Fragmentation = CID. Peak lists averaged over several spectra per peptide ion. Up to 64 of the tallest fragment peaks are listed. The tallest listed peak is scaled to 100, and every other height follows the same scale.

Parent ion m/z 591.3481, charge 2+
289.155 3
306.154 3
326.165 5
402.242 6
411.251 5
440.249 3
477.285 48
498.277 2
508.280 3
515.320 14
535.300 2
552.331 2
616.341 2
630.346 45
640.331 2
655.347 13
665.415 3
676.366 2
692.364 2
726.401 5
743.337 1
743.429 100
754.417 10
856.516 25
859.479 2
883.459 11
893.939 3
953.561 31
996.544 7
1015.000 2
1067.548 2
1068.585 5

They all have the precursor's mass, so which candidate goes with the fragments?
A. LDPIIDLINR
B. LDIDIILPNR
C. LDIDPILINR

A. Matching the b and y ions to the spectrum gives 11 for A, 4 for B and 6 for C.

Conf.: very strong
Fragment ions: 289.155 y2; 402.242 y3; 515.320 y4; 630.346 y5; 743.429 y6; 856.516 y7; 953.561 y8; 477.285 y8²⁺; 1068.585 y9; 326.165 b3; 552.331 b5; 726.401 y6-NH3; 665.415 internal-PIIDLI